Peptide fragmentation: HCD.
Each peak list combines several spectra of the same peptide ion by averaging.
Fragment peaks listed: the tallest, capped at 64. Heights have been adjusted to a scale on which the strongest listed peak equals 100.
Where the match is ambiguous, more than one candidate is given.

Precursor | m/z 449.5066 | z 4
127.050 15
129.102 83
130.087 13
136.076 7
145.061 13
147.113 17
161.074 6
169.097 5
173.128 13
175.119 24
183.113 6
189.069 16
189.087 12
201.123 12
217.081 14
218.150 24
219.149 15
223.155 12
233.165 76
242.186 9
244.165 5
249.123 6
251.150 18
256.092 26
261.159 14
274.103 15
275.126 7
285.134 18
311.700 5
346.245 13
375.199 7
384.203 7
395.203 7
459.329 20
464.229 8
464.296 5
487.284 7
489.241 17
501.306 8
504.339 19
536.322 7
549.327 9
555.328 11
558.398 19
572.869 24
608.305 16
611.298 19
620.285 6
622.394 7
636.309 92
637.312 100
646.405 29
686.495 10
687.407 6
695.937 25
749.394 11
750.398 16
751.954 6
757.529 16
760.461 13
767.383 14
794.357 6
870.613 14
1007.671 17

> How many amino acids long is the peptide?
Length: 16 residues.

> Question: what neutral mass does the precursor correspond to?
Result 1793.997 Da; calc: (m/z − 1.00728) × 4.

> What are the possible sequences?
MGSEVFHHLAKVLKAK
ID confidence: 0.99

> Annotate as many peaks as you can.
- y1-H2O, 129.10
- y1-NH3, 130.09
- y1, 147.11
- a2, 161.07
- b2, 189.07
- y2-NH3, 201.12
- y2, 218.15
- int. GSE-H2O, 256.09
- int. GSE, 274.10
- y3, 346.25
- int. VFH, 384.20
- y4, 459.33
- y12 3+, 464.30
- y9 2+, 504.34
- y14 3+, 536.32
- y15 3+, 555.33
- y5, 558.40
- y10 2+, 572.87
- y11 2+, 646.41
- y6, 686.50
- y12 2+, 695.94
- y7, 757.53
- y13 2+, 760.46
- y8, 870.61
- y9, 1007.67

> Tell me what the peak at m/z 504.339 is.
It is y9 2+ at m/z 504.339: the last 9 residues (HLAKVLKAK), charge 2+.

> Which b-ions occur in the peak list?
b2.

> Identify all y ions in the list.
y1, y2, y3, y4, y5, y6, y7, y8, y9, y10, y11, y12, y13, y14 and y15.